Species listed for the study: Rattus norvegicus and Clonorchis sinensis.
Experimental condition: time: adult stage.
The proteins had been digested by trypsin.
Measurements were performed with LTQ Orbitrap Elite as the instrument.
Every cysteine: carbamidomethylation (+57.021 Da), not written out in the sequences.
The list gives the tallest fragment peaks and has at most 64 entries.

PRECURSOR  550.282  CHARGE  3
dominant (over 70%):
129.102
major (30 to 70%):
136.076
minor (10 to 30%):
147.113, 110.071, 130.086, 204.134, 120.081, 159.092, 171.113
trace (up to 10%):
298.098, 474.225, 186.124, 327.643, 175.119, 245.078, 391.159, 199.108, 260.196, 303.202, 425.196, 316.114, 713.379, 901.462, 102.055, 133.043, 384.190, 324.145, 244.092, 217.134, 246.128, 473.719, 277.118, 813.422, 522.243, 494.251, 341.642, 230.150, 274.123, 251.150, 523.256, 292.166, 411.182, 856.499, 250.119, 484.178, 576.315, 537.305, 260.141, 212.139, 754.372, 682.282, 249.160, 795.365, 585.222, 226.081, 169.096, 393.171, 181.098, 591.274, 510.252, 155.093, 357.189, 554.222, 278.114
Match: TKEDAYKFENYIK
Probability correct: 0.99
Mods: none; Chemical formula: C76H113N17O24; Bonds covered: 6 of 12; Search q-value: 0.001; Precursor neutral mass: 1647.824 Da; Order not shown by the fragments: T1-K2, E3-D4, A5-K7, F8-E9, N10-Y11
Labelled peaks: 129.102 = y1-H2O+, 136.076 = imm(Y), 147.113 = y1+, 130.086 = y1-NH3+, 120.081 = imm(F), 474.225 = b4+, 391.159 = int(FEN), 260.196 = y2+, 316.114 = int(EDA), 102.055 = imm(E), 813.422 = y6+, 230.150 = b2+, 537.305 = y4+, 212.139 = b2-H2O+, 554.222 = int(FENY)